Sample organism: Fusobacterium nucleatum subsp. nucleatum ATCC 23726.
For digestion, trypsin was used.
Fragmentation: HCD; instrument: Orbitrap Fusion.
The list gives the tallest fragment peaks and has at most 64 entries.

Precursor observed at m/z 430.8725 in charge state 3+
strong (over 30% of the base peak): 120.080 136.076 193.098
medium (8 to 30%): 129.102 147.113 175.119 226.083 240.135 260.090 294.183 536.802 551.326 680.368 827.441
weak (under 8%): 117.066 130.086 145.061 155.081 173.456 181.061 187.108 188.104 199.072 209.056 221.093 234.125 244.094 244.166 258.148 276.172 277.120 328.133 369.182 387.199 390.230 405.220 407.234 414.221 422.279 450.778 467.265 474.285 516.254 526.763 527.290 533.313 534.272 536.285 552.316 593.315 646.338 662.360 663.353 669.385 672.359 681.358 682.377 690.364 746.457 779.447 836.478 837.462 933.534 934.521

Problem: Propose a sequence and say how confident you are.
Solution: GYENFEEKFK - 99%

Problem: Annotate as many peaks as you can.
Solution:
  120.080 F immonium
  129.102 y1-H2O
  130.086 y1-NH3
  136.076 Y immonium
  147.113 y1
  193.098 a2
  221.093 b2
  226.083 internal-EN-H2O
  240.135 internal-EK-H2O
  244.094 internal-EN
  258.148 internal-EK
  276.172 y2-H2O
  277.120 internal-FE
  294.183 y2
  405.220 y6-H2O 2+
  414.221 y6 2+
  422.279 y3
  526.763 y8-H2O 2+
  533.313 y4-H2O
  551.326 y4
  662.360 y5-H2O
  680.368 y5
  827.441 y6
Looks chimeric with: SGDVPGPFKYPK, charge 3, m/z 431.23; its peaks: b2 145.061, y2 244.166, b3 260.090, y3 407.234, y6 779.447, y7 836.478